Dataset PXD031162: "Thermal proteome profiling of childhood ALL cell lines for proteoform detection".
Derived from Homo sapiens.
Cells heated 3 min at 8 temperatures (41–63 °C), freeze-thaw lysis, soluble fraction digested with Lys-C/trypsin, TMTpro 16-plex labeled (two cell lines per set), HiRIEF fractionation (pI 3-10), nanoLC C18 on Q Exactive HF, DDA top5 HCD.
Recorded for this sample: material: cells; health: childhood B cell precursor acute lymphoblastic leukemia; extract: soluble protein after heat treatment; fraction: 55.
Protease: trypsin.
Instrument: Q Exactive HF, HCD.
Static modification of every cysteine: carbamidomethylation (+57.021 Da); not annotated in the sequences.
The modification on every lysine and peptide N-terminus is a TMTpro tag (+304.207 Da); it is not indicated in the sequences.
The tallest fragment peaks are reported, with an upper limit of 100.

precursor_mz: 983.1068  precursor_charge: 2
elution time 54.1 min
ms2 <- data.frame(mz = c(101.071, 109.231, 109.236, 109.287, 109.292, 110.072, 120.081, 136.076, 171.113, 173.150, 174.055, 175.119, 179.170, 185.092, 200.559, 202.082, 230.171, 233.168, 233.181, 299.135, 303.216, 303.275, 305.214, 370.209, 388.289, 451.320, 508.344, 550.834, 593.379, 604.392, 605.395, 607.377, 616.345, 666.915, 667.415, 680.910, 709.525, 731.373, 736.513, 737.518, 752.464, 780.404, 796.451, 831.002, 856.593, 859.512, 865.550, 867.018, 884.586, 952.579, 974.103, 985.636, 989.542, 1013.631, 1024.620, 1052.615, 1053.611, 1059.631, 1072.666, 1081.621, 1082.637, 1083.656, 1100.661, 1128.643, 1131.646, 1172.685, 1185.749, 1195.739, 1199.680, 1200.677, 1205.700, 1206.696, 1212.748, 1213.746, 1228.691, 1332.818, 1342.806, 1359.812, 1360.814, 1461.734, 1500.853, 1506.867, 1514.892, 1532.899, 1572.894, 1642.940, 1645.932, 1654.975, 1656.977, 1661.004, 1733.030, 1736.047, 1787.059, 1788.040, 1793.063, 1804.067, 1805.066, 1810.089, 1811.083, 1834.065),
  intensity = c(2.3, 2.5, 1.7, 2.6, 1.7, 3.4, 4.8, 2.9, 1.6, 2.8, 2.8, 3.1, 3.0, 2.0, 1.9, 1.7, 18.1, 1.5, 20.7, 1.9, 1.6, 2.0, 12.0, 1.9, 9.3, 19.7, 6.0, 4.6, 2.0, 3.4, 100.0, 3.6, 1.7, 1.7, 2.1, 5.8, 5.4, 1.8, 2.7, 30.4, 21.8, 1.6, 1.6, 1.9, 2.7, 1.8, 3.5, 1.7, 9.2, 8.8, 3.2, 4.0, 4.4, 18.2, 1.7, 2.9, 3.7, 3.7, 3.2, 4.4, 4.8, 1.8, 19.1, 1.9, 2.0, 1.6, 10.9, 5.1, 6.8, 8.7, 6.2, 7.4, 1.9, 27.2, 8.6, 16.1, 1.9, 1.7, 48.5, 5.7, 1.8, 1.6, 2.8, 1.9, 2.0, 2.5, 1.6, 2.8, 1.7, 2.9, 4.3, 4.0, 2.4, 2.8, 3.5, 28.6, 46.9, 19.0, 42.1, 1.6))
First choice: KFESLFPGK
Probability correct: 99%
Modifications: only the fixed ones
Intensity explained: 53%
Cleavages seen: 8 of 8
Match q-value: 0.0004
Order not shown by the fragments: none
Ions assigned:
120.08: F immonium
305.21: cleaved tag
451.32: y1
508.34: y2
550.83: b4++
605.40: y3
607.38: b5++
680.91: b6++
709.53: a1
737.52: b1
752.46: y4
856.59: a2
865.55: y5
884.59: b2
952.58: y6
974.10: p-H2O++
985.64: a3
1013.63: b3
1072.67: a4
1081.62: y7
1100.66: b4
1185.75: a5
1195.74: b5-H2O
1213.75: b5
1228.69: y8
1332.82: a6
1342.81: b6-H2O
1360.81: b6
1514.89: b8